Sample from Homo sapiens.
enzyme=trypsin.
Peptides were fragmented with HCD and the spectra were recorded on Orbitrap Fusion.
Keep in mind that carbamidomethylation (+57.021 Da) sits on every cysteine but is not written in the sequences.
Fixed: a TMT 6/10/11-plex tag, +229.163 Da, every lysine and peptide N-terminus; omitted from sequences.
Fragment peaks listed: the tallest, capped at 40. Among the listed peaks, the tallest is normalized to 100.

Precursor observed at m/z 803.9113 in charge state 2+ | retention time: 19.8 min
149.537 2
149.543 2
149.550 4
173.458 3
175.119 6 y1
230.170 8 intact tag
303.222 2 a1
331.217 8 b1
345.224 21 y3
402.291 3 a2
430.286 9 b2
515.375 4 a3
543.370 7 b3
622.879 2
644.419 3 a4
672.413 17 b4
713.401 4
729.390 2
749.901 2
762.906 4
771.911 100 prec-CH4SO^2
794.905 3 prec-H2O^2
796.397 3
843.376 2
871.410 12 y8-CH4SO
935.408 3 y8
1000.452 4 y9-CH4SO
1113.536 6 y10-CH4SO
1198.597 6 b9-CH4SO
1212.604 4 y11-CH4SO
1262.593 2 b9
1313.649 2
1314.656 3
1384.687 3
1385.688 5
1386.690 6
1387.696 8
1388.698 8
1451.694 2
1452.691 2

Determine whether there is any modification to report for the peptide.
Reportable modification: yes; oxidation on M6.

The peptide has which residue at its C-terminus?
The residue is arginine (R).

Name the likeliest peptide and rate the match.
1) TVIEPM[Oxidation]ACDGLR [99%]

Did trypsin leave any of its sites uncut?
No missed sites.